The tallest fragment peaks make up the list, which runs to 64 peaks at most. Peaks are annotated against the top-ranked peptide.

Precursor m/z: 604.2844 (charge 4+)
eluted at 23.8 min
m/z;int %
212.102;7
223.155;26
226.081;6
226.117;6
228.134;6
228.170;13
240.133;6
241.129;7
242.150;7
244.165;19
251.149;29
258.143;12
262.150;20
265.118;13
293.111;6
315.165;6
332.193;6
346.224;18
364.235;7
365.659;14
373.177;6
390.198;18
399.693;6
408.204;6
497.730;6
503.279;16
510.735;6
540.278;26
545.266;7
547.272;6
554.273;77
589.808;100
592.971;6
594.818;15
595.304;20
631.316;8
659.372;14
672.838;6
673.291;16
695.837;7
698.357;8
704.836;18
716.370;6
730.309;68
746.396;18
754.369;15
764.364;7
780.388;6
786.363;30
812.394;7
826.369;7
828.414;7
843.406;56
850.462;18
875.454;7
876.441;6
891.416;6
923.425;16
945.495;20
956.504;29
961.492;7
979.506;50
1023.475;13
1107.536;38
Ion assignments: 390.198 (y3 +NEK); 503.279 (y4 +I); 659.372 (y6 +GV); 746.396 (y7 +S); 875.454 (y8 +E); 704.836 (y12^2+); 786.363 (y13^2+ +Y); 730.309 (b6); 365.659 (b6^2+); 843.406 (b7 +L); 258.143 (y2-18); 373.177 (y3-17); 631.316 (y11-18^2+); 672.838 (y12-64^2+); 695.837 (y12-18^2+); 754.369 (y13-64^2+); 241.129 (b2-17); 826.369 (b7-17)
Candidate sequences:
1. TREGND(cam)LYEEM(ox)KESGVINEK: unlikely, 15%
2. TRE(cam)GNDLYEEM(ox)KESGVINEK: unlikely, 10%
3. (cam)-TREGNDLYEEM(ox)KESGVINEK: unlikely, 10%
Neutral mass: 2413.108 Da

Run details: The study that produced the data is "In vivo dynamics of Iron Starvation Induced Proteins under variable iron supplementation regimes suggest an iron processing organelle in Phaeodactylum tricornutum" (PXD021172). This one is from Phaeodactylum tricornutum. Conditions of this sample: material: cells. The enzyme used for digestion was trypsin. Spectra were acquired on Q Exactive Plus.